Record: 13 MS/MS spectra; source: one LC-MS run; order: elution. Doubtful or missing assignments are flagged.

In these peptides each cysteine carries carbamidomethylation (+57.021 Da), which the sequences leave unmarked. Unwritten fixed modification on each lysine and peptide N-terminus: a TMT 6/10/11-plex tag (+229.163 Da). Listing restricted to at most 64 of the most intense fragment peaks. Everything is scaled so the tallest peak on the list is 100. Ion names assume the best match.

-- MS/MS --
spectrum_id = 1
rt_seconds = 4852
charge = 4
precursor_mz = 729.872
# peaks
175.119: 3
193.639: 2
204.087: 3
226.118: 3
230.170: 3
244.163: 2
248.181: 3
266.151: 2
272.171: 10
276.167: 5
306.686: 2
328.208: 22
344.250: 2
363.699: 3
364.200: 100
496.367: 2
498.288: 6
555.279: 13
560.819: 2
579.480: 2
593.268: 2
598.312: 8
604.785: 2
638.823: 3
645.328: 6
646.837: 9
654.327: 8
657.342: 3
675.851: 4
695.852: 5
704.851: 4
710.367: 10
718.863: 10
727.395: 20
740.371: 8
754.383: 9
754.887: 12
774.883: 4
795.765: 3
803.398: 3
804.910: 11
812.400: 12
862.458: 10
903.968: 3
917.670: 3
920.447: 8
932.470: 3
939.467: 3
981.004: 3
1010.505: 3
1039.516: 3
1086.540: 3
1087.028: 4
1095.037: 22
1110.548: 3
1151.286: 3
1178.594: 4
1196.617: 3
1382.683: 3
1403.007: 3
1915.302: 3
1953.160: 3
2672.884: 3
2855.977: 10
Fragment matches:
y1 175.119
y2 272.171
y11++ 598.312
y12++ 646.837
y14++ 718.863
y15++ 754.383
y16++ 804.910
y19++ 932.470
y23++ 1095.037
b1++ 193.639
b3++ 306.686
b4 727.395
b4++ 364.200
b9++ 555.279
b11++ 654.327
b12++ 704.851
b13++ 740.371
b15++ 812.400
y8-NH3 939.467
y9-NH3 1010.505
y11-NH3 1178.594
b2-NH3 498.288
b4-NH3 710.367
b11-H2O++ 645.328
b12-H2O++ 695.852
b14-H2O++ 774.883
b15-H2O++ 803.398
int PPA 266.151
intact tag 230.170
y15++ isotope 754.887
Likeliest peptide: REPDPNGGGPTTASGPPAAAEEAQRPR selected as M+1 [0.90]

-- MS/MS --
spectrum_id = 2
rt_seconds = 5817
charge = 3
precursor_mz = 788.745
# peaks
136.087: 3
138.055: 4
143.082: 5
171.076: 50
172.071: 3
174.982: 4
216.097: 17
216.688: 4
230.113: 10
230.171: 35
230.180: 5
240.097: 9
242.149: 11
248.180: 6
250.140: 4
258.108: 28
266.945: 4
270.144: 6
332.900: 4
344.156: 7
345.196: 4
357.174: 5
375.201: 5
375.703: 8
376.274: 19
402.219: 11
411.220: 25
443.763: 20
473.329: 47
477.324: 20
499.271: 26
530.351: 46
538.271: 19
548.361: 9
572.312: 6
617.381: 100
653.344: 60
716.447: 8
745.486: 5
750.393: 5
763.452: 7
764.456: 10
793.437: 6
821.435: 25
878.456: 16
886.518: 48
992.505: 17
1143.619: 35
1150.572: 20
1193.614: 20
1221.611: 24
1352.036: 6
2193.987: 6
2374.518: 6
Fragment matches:
y1 376.274
y2 473.329
y3 530.351
y4 617.381
y5 716.447
y7 886.518
y7++ 443.763
y10 1143.619
y10++ 572.312
b1 345.196
b2 402.219
b3 499.271
b5 653.344
b6 750.393
b7 821.435
b8 878.456
b9 992.505
b11 1150.572
b12 1221.611
a7 793.437
a12 1193.614
int P(+15.99)G-CO 143.082
int P(+15.99)G 171.076
int GN 172.071
int NT 216.097
int TGA 230.113
int P(+15.99)GS-H2O 240.097
int P(+15.99)GS 258.108
int P(+15.99)GV 270.144
int AGNT 344.156
int SP(+15.99)GV 357.174
intact tag 230.171
Likeliest peptide: DGPPGPAGNTGAP(+15.99)GSP(+15.99)GVSGPK [0.70]

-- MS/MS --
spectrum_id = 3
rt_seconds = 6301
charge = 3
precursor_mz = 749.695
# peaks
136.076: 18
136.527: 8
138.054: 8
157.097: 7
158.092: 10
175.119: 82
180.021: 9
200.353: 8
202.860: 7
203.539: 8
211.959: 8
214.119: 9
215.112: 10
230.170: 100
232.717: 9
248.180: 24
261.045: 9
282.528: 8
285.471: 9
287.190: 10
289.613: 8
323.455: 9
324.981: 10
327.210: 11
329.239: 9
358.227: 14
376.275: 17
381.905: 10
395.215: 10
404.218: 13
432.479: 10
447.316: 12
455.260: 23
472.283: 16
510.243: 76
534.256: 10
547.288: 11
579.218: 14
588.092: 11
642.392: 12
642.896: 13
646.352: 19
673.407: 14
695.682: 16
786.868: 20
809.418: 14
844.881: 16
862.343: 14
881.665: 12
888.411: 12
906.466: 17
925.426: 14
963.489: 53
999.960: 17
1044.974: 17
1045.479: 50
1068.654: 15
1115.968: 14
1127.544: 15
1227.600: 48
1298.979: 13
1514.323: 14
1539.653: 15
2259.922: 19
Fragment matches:
y1 175.119
y4 472.283
y6 646.352
y7 809.418
y8 906.466
y9 963.489
y11 1227.600
b3 534.256
b5++ 395.215
b7++ 510.243
y1-NH3 158.092
y4-NH3 455.260
imm(Y) 136.076
intact tag 230.170
Likeliest peptide: SGCVRDDTYGPYSSPSLR selected as M+1 [0.99]

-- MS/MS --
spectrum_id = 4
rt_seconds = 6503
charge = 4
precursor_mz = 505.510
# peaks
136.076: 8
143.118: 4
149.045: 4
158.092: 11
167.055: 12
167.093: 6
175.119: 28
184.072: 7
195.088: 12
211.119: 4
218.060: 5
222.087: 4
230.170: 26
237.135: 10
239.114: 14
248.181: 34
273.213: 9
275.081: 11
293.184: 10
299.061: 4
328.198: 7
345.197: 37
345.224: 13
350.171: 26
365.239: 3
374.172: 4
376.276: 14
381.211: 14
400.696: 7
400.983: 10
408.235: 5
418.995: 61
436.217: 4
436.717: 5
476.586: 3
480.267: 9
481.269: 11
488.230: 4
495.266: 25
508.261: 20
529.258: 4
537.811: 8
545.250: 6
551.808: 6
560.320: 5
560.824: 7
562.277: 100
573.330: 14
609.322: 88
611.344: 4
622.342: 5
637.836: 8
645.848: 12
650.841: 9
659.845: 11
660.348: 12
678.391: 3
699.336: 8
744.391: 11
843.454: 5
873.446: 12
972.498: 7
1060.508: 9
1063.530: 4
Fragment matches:
y1 175.119
y3 345.224
y5 562.277
y6 699.336
y6++ 350.171
y7++ 400.696
b1 345.197
b2 508.261
b4++ 381.211
b6++ 495.266
b7++ 551.808
b8++ 609.322
b9++ 659.845
y1-NH3 158.092
y3-NH3 328.198
y4-NH3 488.230
y5-NH3 545.250
b4-NH3 744.391
b5-NH3 843.454
b6-NH3 972.498
b9-H2O++ 650.841
a2 480.267
int HG-CO 167.093
int HG 195.088
int TH-CO 211.119
int GC 218.060
int TH 239.114
int GCG 275.081
imm(Y) 136.076
intact tag 230.170
b9++ isotope 660.348
Likeliest peptide: DYPRVELDTHGCGLR selected as M+2 [0.99]

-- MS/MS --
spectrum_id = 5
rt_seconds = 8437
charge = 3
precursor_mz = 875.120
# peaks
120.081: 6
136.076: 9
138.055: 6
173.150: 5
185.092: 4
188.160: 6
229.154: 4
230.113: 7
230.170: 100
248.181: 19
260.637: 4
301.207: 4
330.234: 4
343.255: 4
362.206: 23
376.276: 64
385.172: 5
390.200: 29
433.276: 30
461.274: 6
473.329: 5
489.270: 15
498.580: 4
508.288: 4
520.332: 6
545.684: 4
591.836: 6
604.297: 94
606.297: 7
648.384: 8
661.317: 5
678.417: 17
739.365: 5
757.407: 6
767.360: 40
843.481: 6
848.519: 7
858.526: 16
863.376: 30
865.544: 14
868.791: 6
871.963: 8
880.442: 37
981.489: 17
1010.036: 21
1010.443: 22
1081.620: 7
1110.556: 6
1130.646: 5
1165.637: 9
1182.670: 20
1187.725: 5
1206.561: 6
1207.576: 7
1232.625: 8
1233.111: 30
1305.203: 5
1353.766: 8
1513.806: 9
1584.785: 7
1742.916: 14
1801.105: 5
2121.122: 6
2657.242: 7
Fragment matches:
y1 376.276
y5 865.544
y5++ 433.276
y7 1081.620
y8 1182.670
y8++ 591.836
y9++ 648.384
b1 390.200
b2 489.270
b3 604.297
b4 767.360
b5 880.442
b6 981.489
y3-NH3 678.417
y5-NH3 848.519
y8-NH3 1165.637
a1 362.206
a2 461.274
a4 739.365
int TQ 230.113
imm(Y) 136.076
intact tag 230.170
Likeliest peptide: CVDYITQCGLTSEGIYRK selected as M+2 [0.85] or CVDYITQ(+0.98)CGLTSEGIYRK selected as M+1 [0.15]
Deamidation and a 13C precursor both add about 1 Da.

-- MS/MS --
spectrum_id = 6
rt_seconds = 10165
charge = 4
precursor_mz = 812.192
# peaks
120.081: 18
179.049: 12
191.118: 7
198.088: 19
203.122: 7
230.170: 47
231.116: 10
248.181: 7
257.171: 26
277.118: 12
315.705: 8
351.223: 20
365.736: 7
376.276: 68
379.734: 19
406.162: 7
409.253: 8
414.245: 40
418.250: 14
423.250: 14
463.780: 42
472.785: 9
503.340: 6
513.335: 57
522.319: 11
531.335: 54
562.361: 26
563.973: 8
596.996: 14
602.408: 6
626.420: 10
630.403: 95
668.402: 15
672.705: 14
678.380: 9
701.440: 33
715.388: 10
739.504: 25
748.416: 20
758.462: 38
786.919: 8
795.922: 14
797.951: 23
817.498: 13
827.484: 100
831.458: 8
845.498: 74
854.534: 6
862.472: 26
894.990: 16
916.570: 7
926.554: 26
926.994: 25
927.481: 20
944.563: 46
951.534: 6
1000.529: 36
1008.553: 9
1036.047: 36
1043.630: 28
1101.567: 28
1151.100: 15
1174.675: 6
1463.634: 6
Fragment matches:
y1 376.276
y2 513.335
y2++ 257.171
y3 626.420
y4 739.504
y5 854.534
y7++ 562.361
y9++ 668.402
y10++ 748.416
y11++ 797.951
y12++ 862.472
y13++ 926.994
y14++ 1000.529
y15++ 1036.047
y16++ 1101.567
y17++ 1151.100
b2 418.250
b3 531.335
b4 630.403
b5 701.440
b6 758.462
b7 845.498
b8 944.563
b9 1043.630
b10 1174.675
b7-H2O 827.484
b8-H2O 926.554
a3 503.340
a4 602.408
a7 817.498
a8 916.570
int VM-CO 203.122
int VM 231.116
int FE 277.118
int FEE 406.162
imm(F) 120.081
intact tag 230.170
Likeliest peptide: STLVAGSVVMAFEEVCPDRIDLIHK selected as M+1 [0.99]

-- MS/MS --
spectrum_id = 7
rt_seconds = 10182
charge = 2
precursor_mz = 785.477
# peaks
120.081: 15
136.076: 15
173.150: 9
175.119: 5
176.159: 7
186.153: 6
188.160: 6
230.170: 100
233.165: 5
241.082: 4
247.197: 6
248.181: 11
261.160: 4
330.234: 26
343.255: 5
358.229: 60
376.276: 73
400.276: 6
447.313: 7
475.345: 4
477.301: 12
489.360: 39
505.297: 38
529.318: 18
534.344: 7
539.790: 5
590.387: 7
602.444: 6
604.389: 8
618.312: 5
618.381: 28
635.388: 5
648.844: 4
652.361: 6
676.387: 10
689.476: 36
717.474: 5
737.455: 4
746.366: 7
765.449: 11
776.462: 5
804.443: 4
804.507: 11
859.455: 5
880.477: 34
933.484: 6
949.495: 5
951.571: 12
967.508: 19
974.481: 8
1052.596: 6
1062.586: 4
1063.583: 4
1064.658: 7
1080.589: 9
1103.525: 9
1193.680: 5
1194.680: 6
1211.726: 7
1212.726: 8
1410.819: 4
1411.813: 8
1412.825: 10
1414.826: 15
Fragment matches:
y1 376.276
y2 489.360
y3 602.444
y4 689.476
y5 804.507
y6 951.571
y7 1064.658
y8 1211.726
b1 358.229
b2 505.297
b3 618.381
b4 765.449
b5 880.477
b6 967.508
b7 1080.589
b8 1193.680
b6-H2O 949.495
b7-H2O 1062.586
a1 330.234
a2 477.301
a3 590.387
a4 737.455
a7 1052.596
p-NH3++ 776.462
int FL-CO 233.165
int FL 261.160
imm(F) 120.081
intact tag 230.170
b7-H2O isotope 1063.583
b8 isotope 1194.680
y8 isotope 1212.726
Likeliest peptide: QFLFDSILK selected as M+1 [0.99]

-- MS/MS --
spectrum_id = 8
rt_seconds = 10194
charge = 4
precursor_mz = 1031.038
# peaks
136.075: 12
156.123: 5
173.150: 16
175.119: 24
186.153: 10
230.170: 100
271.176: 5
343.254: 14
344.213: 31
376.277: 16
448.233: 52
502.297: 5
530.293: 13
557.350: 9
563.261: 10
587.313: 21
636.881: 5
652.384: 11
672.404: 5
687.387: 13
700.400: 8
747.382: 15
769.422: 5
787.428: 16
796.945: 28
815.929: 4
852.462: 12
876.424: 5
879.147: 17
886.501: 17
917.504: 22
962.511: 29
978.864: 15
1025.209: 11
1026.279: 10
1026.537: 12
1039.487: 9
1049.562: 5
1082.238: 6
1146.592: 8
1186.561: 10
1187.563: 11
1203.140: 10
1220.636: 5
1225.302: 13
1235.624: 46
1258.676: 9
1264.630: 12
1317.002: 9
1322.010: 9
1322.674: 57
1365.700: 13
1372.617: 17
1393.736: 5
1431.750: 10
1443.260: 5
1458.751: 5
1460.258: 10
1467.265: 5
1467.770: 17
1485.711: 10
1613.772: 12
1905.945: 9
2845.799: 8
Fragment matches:
y1 175.119
y3 448.233
y4 563.261
y6 747.382
y7 876.424
y8 1039.487
y9 1186.561
y11 1372.617
y12 1485.711
y13 1613.772
y19++ 1264.630
y20++ 1443.260
y20+++ 962.511
b1 344.213
b2 530.293
b3 587.313
b4 700.400
b5 787.428
b6 886.501
b7 1049.562
b9 1235.624
b10++ 796.945
b17+++ 879.147
b20+++ 978.864
b22+++ 1082.238
y2-NH3 271.176
b5-H2O 769.422
a2 502.297
a4 672.404
p-H2O++++ 1026.279
p-NH3++++ 1026.537
imm(Y) 136.075
intact tag 230.170
y9 isotope 1187.563
Likeliest peptide: NWGLSVYADKPETTKEQLGEFYEALDCLR selected as M+1 [0.99]

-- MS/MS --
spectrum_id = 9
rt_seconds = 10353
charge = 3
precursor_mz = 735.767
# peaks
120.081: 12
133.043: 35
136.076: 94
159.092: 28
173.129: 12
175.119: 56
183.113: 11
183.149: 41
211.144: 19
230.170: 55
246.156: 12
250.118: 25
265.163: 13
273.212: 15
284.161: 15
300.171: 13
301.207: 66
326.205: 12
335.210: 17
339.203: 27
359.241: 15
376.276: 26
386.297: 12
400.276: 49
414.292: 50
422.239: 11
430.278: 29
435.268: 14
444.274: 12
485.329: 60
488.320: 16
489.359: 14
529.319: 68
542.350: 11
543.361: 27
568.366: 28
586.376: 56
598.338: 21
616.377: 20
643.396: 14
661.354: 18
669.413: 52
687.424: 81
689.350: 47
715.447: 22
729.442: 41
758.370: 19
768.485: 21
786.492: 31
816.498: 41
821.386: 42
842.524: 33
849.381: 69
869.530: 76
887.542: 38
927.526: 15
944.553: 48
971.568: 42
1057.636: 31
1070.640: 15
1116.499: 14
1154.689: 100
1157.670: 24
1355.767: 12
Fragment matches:
y1 175.119
y4 488.320
y5 616.377
y6 715.447
y7 816.498
y8 944.553
y9 1057.636
y9++ 529.319
y10 1154.689
b1 301.207
b2 414.292
b3 485.329
b4 586.376
b5 687.424
b6 786.492
b7 887.542
y8-NH3 927.526
b4-H2O 568.366
b5-H2O 669.413
b6-H2O 768.485
b7-H2O 869.530
a1 273.212
a2 386.297
int PL-CO 183.149
int PL 211.144
int PLQ 339.203
imm(Y) 136.076
intact tag 230.170
Likeliest peptide: AIATTVTYPLQTVQSILR selected as M+1 [0.99]

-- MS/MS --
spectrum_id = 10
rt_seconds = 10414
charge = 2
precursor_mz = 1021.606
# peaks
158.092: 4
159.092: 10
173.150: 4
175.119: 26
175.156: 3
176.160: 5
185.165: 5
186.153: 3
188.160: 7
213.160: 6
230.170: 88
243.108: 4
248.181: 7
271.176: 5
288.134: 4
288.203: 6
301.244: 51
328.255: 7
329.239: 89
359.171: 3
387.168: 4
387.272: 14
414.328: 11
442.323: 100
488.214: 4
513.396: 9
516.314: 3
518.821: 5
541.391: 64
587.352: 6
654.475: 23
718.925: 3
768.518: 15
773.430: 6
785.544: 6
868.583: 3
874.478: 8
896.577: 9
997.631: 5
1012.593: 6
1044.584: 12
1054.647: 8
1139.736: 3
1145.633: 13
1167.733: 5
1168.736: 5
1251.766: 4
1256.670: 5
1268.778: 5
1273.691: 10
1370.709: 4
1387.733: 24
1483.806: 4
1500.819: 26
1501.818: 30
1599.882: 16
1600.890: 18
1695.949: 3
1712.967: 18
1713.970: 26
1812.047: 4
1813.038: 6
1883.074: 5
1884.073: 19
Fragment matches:
y1 175.119
y2 288.203
y3 387.272
y4 516.314
y5 587.352
y6 773.430
y7 874.478
y9 1044.584
y10 1145.633
y11 1273.691
y12 1387.733
y13 1500.819
y14 1599.882
y15 1712.967
b1 329.239
b2 442.323
b3 541.391
b4 654.475
b5 768.518
b6 896.577
b7 997.631
b8 1054.647
b9 1167.733
b10 1268.778
y1-NH3 158.092
y2-NH3 271.176
y11-NH3 1256.670
y12-NH3 1370.709
y15-NH3 1695.949
a1 301.244
a2 414.328
a3 513.396
a6 868.583
a9 1139.736
p-NH3++ 1012.593
int LV-CO 185.165
int LV 213.160
int NQ 243.108
int TW 288.134
int TWA 359.171
int WAE 387.168
int TWAE 488.214
imm(W) 159.092
intact tag 230.170
b9 isotope 1168.736
y13 isotope 1501.818
y14 isotope 1600.890
y15 isotope 1713.970
Likeliest peptide: VLVLNQTGITWAEVLR selected as M+1 [0.99]

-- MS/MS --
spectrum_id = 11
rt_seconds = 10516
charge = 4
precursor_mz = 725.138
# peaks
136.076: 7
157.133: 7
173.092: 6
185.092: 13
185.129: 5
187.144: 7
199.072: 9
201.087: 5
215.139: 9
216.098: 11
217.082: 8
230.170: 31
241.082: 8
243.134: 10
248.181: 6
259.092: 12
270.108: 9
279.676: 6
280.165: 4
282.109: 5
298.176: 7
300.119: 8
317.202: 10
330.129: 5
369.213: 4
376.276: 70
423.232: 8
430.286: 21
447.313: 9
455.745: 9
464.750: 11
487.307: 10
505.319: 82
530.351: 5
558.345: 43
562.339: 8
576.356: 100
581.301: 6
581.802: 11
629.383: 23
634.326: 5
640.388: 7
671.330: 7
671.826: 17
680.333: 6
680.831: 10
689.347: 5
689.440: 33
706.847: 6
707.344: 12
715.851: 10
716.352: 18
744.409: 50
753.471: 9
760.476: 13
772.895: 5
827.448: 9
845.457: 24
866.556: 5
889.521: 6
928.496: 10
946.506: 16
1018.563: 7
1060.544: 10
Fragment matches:
y1 376.276
y2 505.319
y3 576.356
y4 689.440
y5 760.476
y6 889.521
y7 1018.563
b1 317.202
b2 430.286
b3 558.345
b4 629.383
b5 744.409
b6 845.457
b7 946.506
b8 1060.544
y2-H2O 487.307
y3-H2O++ 279.676
y3-NH3++ 280.165
b6-H2O 827.448
b7-H2O 928.496
a3 530.351
int AL-CO 157.133
int TA 173.092
int AL 185.129
int LT-CO 187.144
int DT-H2O 199.072
int EA 201.087
int LT 215.139
int TN 216.098
int DT 217.082
int EE-H2O 241.082
int LE 243.134
int EE 259.092
int EEA 330.129
intact tag 230.170
Likeliest peptide: SLQADTTNTDTALTTLEEALAEK selected as M+3 [0.99]

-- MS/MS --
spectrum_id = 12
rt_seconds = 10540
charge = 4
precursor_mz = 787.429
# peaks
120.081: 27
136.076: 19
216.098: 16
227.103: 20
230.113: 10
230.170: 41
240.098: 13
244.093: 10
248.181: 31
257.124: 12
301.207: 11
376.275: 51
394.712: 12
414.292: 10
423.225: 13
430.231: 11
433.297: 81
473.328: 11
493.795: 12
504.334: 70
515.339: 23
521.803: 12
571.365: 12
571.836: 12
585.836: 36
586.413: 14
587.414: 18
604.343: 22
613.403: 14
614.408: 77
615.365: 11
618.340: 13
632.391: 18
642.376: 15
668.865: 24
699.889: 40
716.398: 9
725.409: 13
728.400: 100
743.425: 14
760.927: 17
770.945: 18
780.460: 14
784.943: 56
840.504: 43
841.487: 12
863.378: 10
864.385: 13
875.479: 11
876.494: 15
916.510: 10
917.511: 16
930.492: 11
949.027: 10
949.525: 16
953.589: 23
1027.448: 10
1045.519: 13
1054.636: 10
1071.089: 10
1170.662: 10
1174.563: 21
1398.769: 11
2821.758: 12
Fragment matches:
y1 376.275
y2 433.297
y3 504.334
y4 632.391
y6 875.479
b3 613.403
b7++ 521.803
b8 1170.662
b8++ 585.836
b9++ 642.376
b10 1398.769
b10++ 699.889
b11++ 728.400
b12++ 784.943
b13++ 841.487
b15++ 949.027
y4-NH3 615.365
y5-NH3 743.425
b14-NH3++ 876.494
int SQ 216.098
int DQ 244.093
int QQ 257.124
intact tag 230.170
b3 isotope 614.408
b15++ isotope 949.525
Likeliest peptide: RVQQMIGQIDGLISQLEMDQQAGK selected as M+2 [0.98]

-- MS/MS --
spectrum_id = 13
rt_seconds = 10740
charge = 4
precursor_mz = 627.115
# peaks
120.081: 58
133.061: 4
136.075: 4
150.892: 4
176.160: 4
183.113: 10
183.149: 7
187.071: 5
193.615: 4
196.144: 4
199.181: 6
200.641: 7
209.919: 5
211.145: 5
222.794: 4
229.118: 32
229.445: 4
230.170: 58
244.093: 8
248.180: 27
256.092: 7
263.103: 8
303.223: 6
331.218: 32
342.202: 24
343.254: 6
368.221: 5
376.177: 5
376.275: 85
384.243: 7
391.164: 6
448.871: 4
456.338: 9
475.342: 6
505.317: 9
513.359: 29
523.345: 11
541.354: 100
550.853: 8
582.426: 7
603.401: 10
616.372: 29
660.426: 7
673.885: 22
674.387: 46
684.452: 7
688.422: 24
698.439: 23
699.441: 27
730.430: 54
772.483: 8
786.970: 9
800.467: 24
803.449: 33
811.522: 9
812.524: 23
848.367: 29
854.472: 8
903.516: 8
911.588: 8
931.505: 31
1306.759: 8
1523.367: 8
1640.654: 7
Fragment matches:
y1 376.275
y2 475.342
y3 603.401
y7++ 550.853
y8++ 616.372
y9++ 673.885
y10++ 730.430
y11++ 786.970
b1 331.218
b3 541.354
b4 688.422
b5 803.449
b6 931.505
b3-H2O 523.345
a1 303.223
a3 513.359
a4 660.426
a6 903.516
int PL-CO 183.149
int PL 211.145
int ID 229.118
int DQ 244.093
int FD 263.103
int IID 342.202
int FDQ 391.164
imm(F) 120.081
intact tag 230.170
y9++ isotope 674.387
Likeliest peptide: TPLFDQIIDMLRVEQVK selected as M+2 [0.99]

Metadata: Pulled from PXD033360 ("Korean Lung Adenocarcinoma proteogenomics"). The sample was obtained from Homo sapiens. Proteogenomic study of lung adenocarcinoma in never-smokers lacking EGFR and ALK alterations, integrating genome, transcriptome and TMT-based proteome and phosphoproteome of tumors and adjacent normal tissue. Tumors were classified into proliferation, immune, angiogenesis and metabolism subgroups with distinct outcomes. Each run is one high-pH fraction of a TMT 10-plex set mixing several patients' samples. Sample details: material: lung tissue; clinical group: never-smoker lung adenocarcinoma without EGFR or ALK alteration; extract: tryptic peptides, high-pH reversed-phase fraction, global proteome; fraction: 3. Protease: trypsin. Fragment spectra were generated by HCD and measured on Q Exactive.